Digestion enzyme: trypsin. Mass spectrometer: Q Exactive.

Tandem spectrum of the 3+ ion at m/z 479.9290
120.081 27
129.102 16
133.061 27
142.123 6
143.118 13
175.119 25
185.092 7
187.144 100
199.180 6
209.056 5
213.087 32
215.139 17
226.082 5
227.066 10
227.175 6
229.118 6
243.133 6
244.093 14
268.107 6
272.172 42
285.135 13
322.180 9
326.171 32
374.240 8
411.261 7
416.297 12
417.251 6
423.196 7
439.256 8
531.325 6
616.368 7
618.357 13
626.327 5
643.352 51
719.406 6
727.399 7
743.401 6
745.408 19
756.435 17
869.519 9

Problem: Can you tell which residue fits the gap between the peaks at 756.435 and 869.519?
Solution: A gap of 113.084 fits leucine or isoleucine (L/I), residue mass 113.084.

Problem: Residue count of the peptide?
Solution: Peptide length = 12 residues.

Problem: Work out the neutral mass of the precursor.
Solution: From (m/z − 1.00728) × 3 we get 1436.765 Da.

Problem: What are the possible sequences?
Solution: {"DQPDLLLPENKR": "99%"}

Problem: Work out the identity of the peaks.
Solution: y5 = 643.352, internal PDL = 326.171, y1 = 175.119, y6 = 756.435, b2 = 244.093, b2-17 = 227.066, y7 = 869.519, y5^2 = 322.180, internal PDLL = 439.256, b2-18 = 226.082, y5-17 = 626.327

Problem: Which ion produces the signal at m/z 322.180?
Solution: That's y5^2 at m/z 322.180, in other words the last 5 residues (PENKR), charge 2+.